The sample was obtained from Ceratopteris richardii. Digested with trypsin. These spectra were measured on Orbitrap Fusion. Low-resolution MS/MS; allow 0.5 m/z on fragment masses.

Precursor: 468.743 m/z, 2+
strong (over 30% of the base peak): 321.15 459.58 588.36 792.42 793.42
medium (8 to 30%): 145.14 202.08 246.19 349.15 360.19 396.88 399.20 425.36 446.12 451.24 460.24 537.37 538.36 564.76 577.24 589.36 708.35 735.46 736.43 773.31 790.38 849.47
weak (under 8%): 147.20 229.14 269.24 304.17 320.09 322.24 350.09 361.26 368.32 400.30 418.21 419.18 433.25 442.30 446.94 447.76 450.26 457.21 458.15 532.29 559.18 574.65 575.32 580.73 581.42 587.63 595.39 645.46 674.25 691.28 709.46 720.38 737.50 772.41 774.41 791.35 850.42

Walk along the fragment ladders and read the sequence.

The precursor ion at m/z 468.743 carries charge 2+, so its neutral mass is 935.471 Da.

Here is the y series, read from the C-terminus and starting from water plus a proton (19.018):
y1 147.20: +128.18 = K/Q
y2 246.19: +98.99 = V
y3 360.19: +114.00 = N
y5 588.36: +228.17 = possibly D + L/I, or E + V, or M + P, or N + N (order not shown)
y6 735.46: +147.10 = F
y7 792.42: +56.96 = G
y8 849.47: +57.05 = G
MH+ exceeds the last y ion by 87.01, corresponding to S

b ladder, starting at 1.007 for a proton, read from the N-terminus:
b2 145.14: +144.13 = possibly G + S (order not shown)
b3 202.08: +56.94 = G
b4 349.15: +147.07 = F
b6 577.24: +228.09 = possibly D + L/I, or E + V, or M + P, or N + N (order not shown)
b7 691.28: +114.04 = N
b8 790.38: +99.10 = V
Whole peptide (MH+, less water) minus the last b ion: 128.09 = K/Q

These steps get as far as SGGF{228.09}NV(K/Q), leaving the gaps open.

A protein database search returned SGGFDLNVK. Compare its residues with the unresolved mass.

The gap of 228.09 is DL, calculated 228.111.
Whole peptide: calculated 935.471 Da, measured 935.471.

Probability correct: 0.99
Fragment assignments: 147.20 -> y1 +K, 246.19 -> y2 +V, 360.19 -> y3 +N, 588.36 -> y5 +DL, 735.46 -> y6 +F, 792.42 -> y7 +G, 396.88 -> y7²⁺, 849.47 -> y8 +G, 425.36 -> y8²⁺, 145.14 -> b2 +SG, 202.08 -> b3 +G, 349.15 -> b4 +F, 577.24 -> b6 +DL, 691.28 -> b7 +N, 790.38 -> b8 +V, 229.14 -> y2-NH3, 446.12 -> b5-H2O, 559.18 -> b6-H2O, 674.25 -> b7-NH3, 772.41 -> b8-H2O, 773.31 -> b8-NH3, 321.15 -> a4, 459.58 -> prec-H2O²⁺, 350.09 -> b4 13C, 361.26 -> y3 13C, 446.94 -> b5-H2O 13C, 589.36 -> y5 13C, 736.43 -> y6 13C, 791.35 -> b8 13C, 793.42 -> y7 13C, 850.42 -> y8 13C